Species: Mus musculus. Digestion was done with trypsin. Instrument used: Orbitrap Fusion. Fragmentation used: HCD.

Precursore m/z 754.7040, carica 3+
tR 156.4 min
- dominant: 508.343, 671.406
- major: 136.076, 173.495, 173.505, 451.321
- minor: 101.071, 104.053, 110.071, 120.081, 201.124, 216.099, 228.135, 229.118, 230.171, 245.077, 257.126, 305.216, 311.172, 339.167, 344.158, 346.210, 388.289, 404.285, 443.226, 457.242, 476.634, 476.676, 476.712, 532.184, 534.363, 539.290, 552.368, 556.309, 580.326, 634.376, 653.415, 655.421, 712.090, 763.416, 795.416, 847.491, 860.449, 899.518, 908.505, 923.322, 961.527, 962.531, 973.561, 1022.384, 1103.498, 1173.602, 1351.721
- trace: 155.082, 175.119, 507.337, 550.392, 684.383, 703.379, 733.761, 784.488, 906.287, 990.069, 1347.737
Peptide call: ISQQVFDGNNMEDIYGK[TMTpro]
Conf.: 0.99
Modifications: a TMTpro tag on K17
Molecular formula: C92[13C]7H153N23[15N]2O33S
Cleavages seen: 9 of 16
Species: Mus musculus
Measured neutral mass: 2261.090 Da
Ions assigned:
y1 +K[TMTpro] 451.321
y2 +G 508.343
y3 +Y 671.406
y4 +I 784.488
y5 +D 899.518
b2 +IS 201.124
b4 +QQ 457.242
b5 +V 556.309
b6 +F 703.379
b3-H2O 311.172
int SQ 216.099
int QV 228.135
int DI 229.118
int ED 245.077
int QQ 257.126
int SQQ 344.158
int SQQV 443.226
imm Q 101.071
imm M 104.053
imm F 120.081
imm Y 136.076
cleaved tag 305.216